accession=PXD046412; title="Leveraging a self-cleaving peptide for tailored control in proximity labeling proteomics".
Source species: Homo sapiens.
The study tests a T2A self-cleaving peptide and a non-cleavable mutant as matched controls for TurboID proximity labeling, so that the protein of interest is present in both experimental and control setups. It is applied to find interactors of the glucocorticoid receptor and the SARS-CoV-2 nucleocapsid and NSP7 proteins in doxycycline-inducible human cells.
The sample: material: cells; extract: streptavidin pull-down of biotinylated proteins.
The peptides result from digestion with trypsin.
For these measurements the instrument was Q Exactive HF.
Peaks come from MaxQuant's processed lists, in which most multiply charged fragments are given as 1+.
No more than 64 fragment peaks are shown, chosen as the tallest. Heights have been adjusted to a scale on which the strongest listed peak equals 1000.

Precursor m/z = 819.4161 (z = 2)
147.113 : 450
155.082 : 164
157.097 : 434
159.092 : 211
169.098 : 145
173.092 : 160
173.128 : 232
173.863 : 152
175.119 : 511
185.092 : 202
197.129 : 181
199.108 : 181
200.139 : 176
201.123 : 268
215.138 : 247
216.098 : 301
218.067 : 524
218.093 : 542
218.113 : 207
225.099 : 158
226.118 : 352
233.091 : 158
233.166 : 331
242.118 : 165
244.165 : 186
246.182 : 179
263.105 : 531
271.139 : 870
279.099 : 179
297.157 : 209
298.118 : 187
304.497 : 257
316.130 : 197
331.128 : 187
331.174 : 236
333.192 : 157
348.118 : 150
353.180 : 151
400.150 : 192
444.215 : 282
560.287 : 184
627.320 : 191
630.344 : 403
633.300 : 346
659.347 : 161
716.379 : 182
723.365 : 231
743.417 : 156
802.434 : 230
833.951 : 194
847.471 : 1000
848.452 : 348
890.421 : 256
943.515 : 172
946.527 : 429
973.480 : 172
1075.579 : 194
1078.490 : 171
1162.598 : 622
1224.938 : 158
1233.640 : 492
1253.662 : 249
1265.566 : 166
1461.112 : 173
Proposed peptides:
1. MTTAASEVPSFLVER [99%]
PTMs: none
Mass error: +2.8 ppm
Matched intensity: 21%
Cleavages seen: 7 of 14
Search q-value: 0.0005
Protein's organism: Homo sapiens
Ion assignments:
- y1+ +R, 175.12
- y7+, 847.47
- y8+ +V, 946.53
- y9+ +E, 1075.58
- y10+ +S, 1162.60
- y11+ +A, 1233.64
- b2+ +MT, 233.09
- b3-H2O+, 316.13